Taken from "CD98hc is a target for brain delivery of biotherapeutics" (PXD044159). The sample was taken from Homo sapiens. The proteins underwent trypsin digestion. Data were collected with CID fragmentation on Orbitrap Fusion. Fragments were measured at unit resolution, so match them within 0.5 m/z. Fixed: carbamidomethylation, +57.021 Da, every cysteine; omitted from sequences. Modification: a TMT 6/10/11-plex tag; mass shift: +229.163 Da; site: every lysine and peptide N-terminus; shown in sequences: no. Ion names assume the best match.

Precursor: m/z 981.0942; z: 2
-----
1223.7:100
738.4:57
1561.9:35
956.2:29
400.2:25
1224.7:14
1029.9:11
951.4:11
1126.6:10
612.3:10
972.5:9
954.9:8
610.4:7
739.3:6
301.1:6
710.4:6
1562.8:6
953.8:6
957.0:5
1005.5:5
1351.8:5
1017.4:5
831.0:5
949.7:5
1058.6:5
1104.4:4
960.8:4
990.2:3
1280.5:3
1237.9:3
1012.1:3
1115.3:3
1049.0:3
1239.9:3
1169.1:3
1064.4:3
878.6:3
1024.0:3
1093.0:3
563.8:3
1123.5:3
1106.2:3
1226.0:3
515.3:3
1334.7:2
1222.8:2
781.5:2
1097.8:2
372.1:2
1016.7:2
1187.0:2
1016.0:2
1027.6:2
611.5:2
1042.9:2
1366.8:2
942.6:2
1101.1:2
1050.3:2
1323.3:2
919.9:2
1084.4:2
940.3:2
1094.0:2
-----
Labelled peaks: b1 (301.1) | a2 (372.1) | b2 (400.2) | y8^2+ (515.3) | y9^2+ (563.8) | b4 (610.4) | b4 isotope (611.5) | y10^2+ (612.3) | a5 (710.4) | b5 (738.4) | b5 isotope (739.3) | y13^2+ (781.5) | y14^2+ (831.0) | y9 or b9 (1126.6) | b10-NH3 (1222.8) | y10 (1223.7) | y10 isotope (1224.7) | y11-NH3 (1334.7) | y11 (1351.8) | y13 (1561.9) | y13 isotope (1562.8)
ID: AVPLQPPPPLTSASK
Certainty: almost certain, 99%
Modifications: only the fixed ones
Molecular formula: C85[13C]8H155N19[15N]2O24
Calculated monoisotopic mass: 1960.1763 Da
Error: -1.2 ppm
Matched intensity: 63%
Protein: Laminin subunit alpha-5 (LAMA5, O15230)
Neutral mass: 1960.174 Da
Order not shown by the fragments: P3-L4, P8-K15